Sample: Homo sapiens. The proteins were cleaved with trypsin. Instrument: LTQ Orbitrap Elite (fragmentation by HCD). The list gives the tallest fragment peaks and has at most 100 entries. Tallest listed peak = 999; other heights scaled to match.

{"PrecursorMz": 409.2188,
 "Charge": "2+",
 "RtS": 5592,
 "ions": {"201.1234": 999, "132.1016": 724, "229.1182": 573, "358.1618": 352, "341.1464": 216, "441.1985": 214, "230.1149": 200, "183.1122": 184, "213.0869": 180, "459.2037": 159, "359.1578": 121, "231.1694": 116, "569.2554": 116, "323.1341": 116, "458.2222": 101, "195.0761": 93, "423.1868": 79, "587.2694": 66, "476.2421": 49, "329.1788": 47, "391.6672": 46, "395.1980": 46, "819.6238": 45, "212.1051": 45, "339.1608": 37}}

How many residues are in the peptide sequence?
Number of residues: 7.

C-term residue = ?
Leucine or isoleucine, L/I.

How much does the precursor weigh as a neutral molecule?
816.423 Da, where the mass equals 2 times (m/z − 1.00728).

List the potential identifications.
DLETQVI, 98%

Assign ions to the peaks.
132.1016,y1
201.1234,a2
229.1182,b2
230.1149,int(TQ)
231.1694,y2
329.1788,int(TQV)
341.1464,int(ETQ-H2O)
358.1618,b3
359.1578,int(ETQ)
441.1985,b4-H2O
458.2222,int(ETQV)
459.2037,b4
569.2554,b5-H2O
587.2694,b5